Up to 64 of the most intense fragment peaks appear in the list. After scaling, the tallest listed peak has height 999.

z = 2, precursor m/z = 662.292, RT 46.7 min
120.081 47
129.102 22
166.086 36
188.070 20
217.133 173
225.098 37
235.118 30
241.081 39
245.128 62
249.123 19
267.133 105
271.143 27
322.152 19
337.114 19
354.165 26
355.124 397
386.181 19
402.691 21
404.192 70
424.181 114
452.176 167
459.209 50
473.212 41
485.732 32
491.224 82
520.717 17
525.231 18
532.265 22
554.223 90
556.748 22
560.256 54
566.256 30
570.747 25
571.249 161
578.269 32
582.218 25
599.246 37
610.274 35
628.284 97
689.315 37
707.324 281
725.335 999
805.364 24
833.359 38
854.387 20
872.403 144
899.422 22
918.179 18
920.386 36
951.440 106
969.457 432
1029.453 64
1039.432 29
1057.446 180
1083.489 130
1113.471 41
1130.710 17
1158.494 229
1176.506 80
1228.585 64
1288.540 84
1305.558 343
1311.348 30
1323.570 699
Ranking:
* [-17.0265]-QENPFPHSHTF [near certain]
Molecular formula: C61H78N16O18 | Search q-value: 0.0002
Annotation: 120.081 -> immonium F; 166.086 -> y1; 217.133 -> PF-CO internal; 225.098 -> HS internal; 235.118 -> PH internal; 241.081 -> b2; 245.128 -> PF internal; 249.123 -> y2-H2O; 267.133 -> y2; 322.152 -> PHS internal; 337.114 -> b3-H2O; 354.165 -> y6-H2O 2+; 355.124 -> b3; 386.181 -> y3-H2O; 404.192 -> y3; 424.181 -> a4; 452.176 -> b4; 459.209 -> PHSH internal; 473.212 -> y4-H2O; 491.224 -> y4; 520.717 -> b9-NH3 2+; 560.256 -> PHSHT internal; 570.747 -> b10-H2O 2+; 571.249 -> a5; 582.218 -> b5-NH3; 599.246 -> b5; 610.274 -> y5-H2O; 628.284 -> y5; 707.324 -> y6-H2O; 725.335 -> y6; 805.364 -> a7; 833.359 -> b7; 854.387 -> y7-H2O; 872.403 -> y7; 920.386 -> b8; 951.440 -> y8-H2O; 969.457 -> y8; 1029.453 -> a9; 1039.432 -> b9-H2O; 1057.446 -> b9; 1083.489 -> y9; 1158.494 -> b10; 1323.570 -> precursor

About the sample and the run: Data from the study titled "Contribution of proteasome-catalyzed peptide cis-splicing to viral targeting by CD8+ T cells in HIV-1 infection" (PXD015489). The origin of the sample is Homo sapiens. No protease step here; the peptides were measured undigested. Recorded on Orbitrap Fusion Lumos.